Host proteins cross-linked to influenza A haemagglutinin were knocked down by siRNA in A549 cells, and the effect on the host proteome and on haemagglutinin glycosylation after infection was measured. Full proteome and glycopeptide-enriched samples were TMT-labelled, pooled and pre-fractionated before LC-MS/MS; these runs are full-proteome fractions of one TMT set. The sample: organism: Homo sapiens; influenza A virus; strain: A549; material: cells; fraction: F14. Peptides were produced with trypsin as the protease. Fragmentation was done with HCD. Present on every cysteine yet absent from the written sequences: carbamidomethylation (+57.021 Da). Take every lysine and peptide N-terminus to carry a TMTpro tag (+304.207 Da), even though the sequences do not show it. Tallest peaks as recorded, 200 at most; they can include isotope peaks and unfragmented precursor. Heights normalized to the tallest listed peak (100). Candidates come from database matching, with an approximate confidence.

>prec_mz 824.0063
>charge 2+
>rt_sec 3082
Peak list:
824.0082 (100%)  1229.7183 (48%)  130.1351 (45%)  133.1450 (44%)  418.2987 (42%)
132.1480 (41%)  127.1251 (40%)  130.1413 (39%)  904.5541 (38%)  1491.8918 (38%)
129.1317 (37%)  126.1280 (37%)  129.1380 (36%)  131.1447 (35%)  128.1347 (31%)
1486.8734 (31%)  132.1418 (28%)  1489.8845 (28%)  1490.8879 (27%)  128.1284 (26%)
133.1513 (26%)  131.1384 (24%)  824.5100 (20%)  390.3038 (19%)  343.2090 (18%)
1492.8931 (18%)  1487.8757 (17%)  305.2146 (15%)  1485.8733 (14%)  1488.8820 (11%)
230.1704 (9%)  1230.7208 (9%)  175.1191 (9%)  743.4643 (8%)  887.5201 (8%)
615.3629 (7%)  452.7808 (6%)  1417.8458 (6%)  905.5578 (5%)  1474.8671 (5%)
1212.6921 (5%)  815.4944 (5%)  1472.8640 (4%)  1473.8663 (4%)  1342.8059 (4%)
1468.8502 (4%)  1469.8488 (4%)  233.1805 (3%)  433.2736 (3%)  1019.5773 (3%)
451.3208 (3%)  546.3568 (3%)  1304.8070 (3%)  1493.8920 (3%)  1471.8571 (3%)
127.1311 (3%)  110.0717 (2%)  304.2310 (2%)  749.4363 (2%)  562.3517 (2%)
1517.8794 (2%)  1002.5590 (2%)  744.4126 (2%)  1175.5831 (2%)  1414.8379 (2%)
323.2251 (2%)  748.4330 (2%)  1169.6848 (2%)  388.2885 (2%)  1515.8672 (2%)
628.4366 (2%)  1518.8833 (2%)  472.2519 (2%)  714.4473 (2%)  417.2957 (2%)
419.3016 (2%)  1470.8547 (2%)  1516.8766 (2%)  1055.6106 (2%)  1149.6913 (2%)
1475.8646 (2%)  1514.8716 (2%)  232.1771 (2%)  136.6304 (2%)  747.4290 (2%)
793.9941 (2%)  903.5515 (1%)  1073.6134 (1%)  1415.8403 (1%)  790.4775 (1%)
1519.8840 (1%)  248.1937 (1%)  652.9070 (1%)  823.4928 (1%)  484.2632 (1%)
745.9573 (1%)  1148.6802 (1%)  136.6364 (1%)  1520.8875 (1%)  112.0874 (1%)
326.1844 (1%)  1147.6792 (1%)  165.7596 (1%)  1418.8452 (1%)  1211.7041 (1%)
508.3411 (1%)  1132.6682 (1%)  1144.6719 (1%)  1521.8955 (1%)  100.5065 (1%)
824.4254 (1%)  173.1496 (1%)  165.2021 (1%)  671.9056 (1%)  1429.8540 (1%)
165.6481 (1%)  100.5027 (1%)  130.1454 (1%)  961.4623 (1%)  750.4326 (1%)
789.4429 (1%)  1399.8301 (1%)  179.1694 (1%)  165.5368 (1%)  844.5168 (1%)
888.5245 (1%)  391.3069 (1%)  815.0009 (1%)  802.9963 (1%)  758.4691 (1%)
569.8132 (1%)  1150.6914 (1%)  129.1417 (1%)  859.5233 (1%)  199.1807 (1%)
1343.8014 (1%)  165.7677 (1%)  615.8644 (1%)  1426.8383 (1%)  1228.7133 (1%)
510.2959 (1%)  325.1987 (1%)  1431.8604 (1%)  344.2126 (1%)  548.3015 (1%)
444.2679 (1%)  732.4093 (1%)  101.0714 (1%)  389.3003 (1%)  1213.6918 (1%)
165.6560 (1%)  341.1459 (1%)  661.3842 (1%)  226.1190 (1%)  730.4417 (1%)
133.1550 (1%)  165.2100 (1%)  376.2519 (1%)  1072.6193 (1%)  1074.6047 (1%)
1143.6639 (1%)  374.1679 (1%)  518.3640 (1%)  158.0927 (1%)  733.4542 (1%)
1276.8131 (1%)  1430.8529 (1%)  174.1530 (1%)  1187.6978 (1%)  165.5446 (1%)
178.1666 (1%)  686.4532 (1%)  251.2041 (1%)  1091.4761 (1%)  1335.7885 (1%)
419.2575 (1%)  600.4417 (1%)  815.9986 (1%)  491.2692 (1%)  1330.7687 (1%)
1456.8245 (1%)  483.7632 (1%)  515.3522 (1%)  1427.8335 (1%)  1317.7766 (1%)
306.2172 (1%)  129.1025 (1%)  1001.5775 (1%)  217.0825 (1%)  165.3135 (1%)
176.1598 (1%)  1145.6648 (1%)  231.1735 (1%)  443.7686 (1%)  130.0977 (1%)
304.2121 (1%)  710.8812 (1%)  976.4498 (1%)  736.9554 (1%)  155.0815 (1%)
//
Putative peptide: LPLDKEPAR (confidence 99%)
Elemental formula: C62[13C]14H129N15[15N]4O20; Bond coverage: 7 of 8; Precursor neutral mass: 1645.998 Da; Stretches of unproven order: P7-A8
What each peak is: 175.1191 (y1); 343.2090 (y3); 472.2519 (y4); 904.5541 (y5); 452.7808 (y5^2+); 1019.5773 (y6); 510.2959 (y6^2+); 1132.6682 (y7); 1229.7183 (y8); 615.3629 (y8^2+); 418.2987 (b1); 515.3522 (b2); 628.4366 (b3); 743.4643 (b4); 1304.8070 (b6); 652.9070 (b6^2+); 736.9554 (b8^2+); 158.0927 (y1-17); 325.1987 (y3-18); 326.1844 (y3-17); 887.5201 (y5-17); 444.2679 (y5-17^2+); 1001.5775 (y6-18); 1002.5590 (y6-17); 1211.7041 (y8-18); 1212.6921 (y8-17); 390.3038 (a1); 600.4417 (a3); 1276.8131 (a6); 815.0009 (precursor-18^2+); 815.4944 (precursor-17^2+); 824.0082 (precursor^2+); 562.3517 (int. KE); 730.4417 (int. KEPA); 758.4691 (int. PLDK); 112.0874 (imm(R-17)); 305.2146 (whole tag); 126.1280 (reporter ion); 127.1251 (reporter ion); 127.1311 (reporter ion); 128.1284 (reporter ion); 128.1347 (reporter ion); 129.1317 (reporter ion); 129.1380 (reporter ion); 129.1417 (reporter ion); 130.1351 (reporter ion); 130.1413 (reporter ion); 130.1454 (reporter ion); 131.1384 (reporter ion); 131.1447 (reporter ion); 132.1418 (reporter ion); 132.1480 (reporter ion); 133.1450 (reporter ion); 133.1513 (reporter ion); 133.1550 (reporter ion); 306.2172 (whole tag isotope); 344.2126 (y3 isotope); 391.3069 (a1 isotope); 419.3016 (b1 isotope); 615.8644 (y8^2+ isotope); 815.9986 (precursor-17^2+ isotope); 824.5100 (precursor^2+ isotope); 888.5245 (y5-17 isotope); 905.5578 (y5 isotope); 1213.6918 (y8-17 isotope); 1230.7208 (y8 isotope)